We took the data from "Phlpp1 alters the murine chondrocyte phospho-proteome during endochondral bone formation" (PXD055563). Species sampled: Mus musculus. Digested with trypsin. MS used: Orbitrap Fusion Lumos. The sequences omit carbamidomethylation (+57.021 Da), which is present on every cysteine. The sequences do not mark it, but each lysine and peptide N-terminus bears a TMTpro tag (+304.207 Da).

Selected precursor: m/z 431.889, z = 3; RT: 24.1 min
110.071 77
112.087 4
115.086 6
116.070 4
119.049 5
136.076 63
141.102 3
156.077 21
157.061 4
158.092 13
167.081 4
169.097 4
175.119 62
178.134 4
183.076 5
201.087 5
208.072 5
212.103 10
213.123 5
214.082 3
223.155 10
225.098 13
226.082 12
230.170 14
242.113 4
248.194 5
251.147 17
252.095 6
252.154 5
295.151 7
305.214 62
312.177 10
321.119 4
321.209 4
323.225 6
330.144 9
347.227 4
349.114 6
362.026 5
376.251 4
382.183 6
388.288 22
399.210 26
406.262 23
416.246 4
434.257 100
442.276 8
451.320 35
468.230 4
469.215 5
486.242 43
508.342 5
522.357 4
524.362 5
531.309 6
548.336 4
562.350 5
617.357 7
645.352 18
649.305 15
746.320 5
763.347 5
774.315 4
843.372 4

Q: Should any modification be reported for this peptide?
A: No, none to report.

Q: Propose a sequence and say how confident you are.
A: EPNYSSHR [very strong]

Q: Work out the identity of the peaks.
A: immonium H at 110.071, immonium R-NH3 at 112.087, immonium Y at 136.076, y1-NH3 at 158.092, y1 at 175.119, PN internal at 212.103, SH internal at 225.098, y2-NH3 at 295.151, cleaved tag at 305.214, y2 at 312.177, y3 at 399.210, a1 at 406.262, b1 at 434.257, y4-H2O at 468.230, y4-NH3 at 469.215, y4 at 486.242, b2 at 531.309, a3 at 617.357, b3 at 645.352, y5 at 649.305, y6-NH3 at 746.320, y6 at 763.347, y7-NH3 at 843.372

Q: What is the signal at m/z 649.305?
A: m/z 649.305: y5, the last 5 residues (YSSHR), charge 1+.

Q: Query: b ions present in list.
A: b1, b2 and b3.

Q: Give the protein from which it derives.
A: Alpha-1,2-mannosyltransferase ALG9 (Alg9, Q8VDI9), residues 548 to 555.